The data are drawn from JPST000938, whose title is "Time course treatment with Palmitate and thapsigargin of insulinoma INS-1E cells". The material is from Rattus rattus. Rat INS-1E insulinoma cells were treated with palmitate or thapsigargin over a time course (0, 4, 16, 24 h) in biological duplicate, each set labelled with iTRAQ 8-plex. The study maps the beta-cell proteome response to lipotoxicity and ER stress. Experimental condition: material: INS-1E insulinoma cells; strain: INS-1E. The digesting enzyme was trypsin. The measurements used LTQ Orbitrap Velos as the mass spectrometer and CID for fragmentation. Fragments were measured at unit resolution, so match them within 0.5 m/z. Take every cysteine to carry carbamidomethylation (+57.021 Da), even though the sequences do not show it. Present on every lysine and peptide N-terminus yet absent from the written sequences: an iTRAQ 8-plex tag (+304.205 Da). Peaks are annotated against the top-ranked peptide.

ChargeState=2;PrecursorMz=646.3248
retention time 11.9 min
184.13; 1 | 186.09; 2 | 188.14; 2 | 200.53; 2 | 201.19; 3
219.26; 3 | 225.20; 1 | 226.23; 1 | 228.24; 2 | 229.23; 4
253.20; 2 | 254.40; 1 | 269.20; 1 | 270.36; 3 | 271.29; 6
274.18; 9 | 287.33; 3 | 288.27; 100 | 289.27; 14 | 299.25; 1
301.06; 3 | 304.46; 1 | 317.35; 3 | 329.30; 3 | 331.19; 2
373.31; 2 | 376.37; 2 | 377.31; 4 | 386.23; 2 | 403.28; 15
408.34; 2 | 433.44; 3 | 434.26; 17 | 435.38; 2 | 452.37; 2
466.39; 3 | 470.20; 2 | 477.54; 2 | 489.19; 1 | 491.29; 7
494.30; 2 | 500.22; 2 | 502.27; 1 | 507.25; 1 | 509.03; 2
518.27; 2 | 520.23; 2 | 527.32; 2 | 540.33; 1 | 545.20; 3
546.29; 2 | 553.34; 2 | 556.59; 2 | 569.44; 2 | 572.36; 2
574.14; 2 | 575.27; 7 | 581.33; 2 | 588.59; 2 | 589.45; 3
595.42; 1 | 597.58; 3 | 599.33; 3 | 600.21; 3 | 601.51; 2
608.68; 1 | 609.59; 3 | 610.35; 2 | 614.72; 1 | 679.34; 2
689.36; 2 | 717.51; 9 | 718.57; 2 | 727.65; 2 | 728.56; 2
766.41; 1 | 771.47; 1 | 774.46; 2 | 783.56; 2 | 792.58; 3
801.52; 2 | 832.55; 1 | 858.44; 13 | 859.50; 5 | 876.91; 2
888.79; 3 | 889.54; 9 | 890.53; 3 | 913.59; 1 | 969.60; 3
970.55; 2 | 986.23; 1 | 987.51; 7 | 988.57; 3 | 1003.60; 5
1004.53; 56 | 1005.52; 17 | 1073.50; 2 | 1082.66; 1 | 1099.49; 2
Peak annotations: 288.27 y2, 403.28 y3, 518.27 y4, 575.27 y5, 858.44 y8, 434.26 b1, 491.29 b2, 717.51 b4, 774.46 b5, 889.54 b6, 1004.53 b7, 271.29 y2-NH3, 500.22 y4-H2O, 987.51 b7-NH3, 435.38 b1 M+1, 718.57 b4 M+1, 859.50 y8 M+1, 890.53 b6 M+1, 988.57 b7-NH3 M+1, 1005.52 b7 M+1
Suggested sequence: EGPEGN(+0.98)DIR
Assignment confidence: 99%
Modifications: deamidation on N6
Elemental formula: C46[13C]7H86N15[15N]O21
Precursor mass error: -0.6 ppm
Explained intensity: 61%
Backbone bonds with an ion: 6 of 8
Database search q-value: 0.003
Neutral mass: 1290.635 Da
Order not fixed by the main ion series: P3-E4, I8-R9